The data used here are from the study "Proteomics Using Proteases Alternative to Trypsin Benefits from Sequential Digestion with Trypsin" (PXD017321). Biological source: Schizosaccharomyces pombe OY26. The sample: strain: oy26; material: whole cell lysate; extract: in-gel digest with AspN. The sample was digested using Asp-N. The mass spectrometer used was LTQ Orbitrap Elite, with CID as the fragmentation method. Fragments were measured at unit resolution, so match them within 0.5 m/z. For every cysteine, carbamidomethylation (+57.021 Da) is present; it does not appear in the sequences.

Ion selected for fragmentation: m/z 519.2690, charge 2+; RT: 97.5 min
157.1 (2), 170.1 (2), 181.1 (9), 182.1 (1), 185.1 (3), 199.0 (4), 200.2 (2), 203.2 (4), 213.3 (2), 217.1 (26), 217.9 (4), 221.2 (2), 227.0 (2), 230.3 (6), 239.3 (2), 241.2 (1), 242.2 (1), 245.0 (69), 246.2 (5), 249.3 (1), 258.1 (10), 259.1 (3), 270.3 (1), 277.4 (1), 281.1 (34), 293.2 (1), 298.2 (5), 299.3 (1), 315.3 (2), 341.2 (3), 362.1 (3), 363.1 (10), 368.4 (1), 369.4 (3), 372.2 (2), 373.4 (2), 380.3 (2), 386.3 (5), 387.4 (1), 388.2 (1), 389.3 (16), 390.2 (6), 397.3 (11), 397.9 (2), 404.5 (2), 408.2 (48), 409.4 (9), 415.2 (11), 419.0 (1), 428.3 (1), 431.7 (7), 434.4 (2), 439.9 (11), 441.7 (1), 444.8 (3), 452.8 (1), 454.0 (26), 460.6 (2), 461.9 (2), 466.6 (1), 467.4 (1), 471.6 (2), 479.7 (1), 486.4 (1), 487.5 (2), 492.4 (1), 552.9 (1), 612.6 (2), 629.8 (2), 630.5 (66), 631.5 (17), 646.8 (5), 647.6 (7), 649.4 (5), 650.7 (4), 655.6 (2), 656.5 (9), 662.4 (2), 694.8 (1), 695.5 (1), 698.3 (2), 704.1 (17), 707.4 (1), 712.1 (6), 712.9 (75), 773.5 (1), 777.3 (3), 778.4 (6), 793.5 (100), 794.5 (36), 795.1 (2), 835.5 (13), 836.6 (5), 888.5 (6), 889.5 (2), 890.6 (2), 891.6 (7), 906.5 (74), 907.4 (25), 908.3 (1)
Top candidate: DEYLKWAI [firm]
Mods: none
Protein match: Probable 5-methyltetrahydropteroyltriglutamate--homocysteine methyltransferase (met26, Q9UT19)
Protein positions: 626-633
Organism: Schizosaccharomyces pombe
What each peak is:
y2 +AI: 203.2
y3 +W: 389.3
y5 +LK: 630.5
y6 +Y: 793.5
y6^2+: 397.3
b2 +DE: 245.0
b3 +Y: 408.2
b5 +LK: 649.4
b6 +W: 835.5
b7 +A: 906.5
b7^2+: 454.0
y3-NH3: 372.2
b7-H2O: 888.5
a2: 217.1
a3: 380.3
y5 M+1: 631.5
y6 M+1: 794.5
b6 M+1: 836.6
b7 M+1: 907.4